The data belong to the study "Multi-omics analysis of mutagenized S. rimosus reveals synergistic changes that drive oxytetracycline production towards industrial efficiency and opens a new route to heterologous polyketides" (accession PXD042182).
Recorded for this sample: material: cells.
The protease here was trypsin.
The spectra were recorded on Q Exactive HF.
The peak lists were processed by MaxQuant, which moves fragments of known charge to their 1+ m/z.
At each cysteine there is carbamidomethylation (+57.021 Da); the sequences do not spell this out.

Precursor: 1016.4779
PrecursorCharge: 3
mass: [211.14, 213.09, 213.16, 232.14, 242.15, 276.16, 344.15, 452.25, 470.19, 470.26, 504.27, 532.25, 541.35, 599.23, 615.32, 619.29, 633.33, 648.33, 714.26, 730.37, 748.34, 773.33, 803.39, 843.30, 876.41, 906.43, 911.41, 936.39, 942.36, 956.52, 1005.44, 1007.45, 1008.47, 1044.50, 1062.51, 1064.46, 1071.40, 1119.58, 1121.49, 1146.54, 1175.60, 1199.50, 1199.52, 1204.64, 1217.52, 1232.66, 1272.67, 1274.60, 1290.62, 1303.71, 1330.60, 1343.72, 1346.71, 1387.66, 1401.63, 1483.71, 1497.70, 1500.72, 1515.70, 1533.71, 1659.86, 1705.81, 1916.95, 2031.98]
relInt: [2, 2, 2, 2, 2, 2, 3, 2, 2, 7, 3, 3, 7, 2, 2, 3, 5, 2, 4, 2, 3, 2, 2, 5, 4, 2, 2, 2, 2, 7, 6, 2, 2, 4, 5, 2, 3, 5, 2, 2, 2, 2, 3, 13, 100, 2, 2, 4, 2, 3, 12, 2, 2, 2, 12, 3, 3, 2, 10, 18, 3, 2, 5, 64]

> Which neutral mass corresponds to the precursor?
In daltons, 3046.412, from (m/z − 1.00728) × 3.

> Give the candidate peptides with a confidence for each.
TGTPIYGTDGVLDDAGIAIPDEQEDEVEK, very high

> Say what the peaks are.
211.14 -> internal PI | 213.09 -> internal PD | 213.16 -> internal VL | 242.15 -> internal AGI | 276.16 -> y2 | 344.15 -> internal LDD | 452.25 -> b5-H2O | 470.19 -> internal PDEQ | 470.26 -> b5 | 504.27 -> y4 | 599.23 -> internal PDEQE | 615.32 -> b6-H2O | 619.29 -> y5 | 633.33 -> b6 | 714.26 -> internal PDEQED | 748.34 -> y6 | 876.41 -> y7 | 906.43 -> b9 | 1005.44 -> y8 | 1044.50 -> b11-H2O | 1062.51 -> b11 | 1175.60 -> b12 | 1199.50 -> y10-H2O | 1217.52 -> y10 | 1290.62 -> b13 | 1330.60 -> y11 | 1387.66 -> b14-H2O | 1401.63 -> y12 | 1497.70 -> y13-NH3 | 1515.70 -> b16-H2O | 1533.71 -> b16

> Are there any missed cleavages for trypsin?
The peptide contains none.

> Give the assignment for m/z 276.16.
Ion y2 is the peak at m/z 276.16: the last 2 residues (EK), charge 1+.

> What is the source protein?
BFN domain-containing protein (SRIMR7_35870, A0ABY3ZDI0), residues 111 to 139.

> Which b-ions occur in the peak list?
b5, b6, b9, b11, b12, b13 and b16.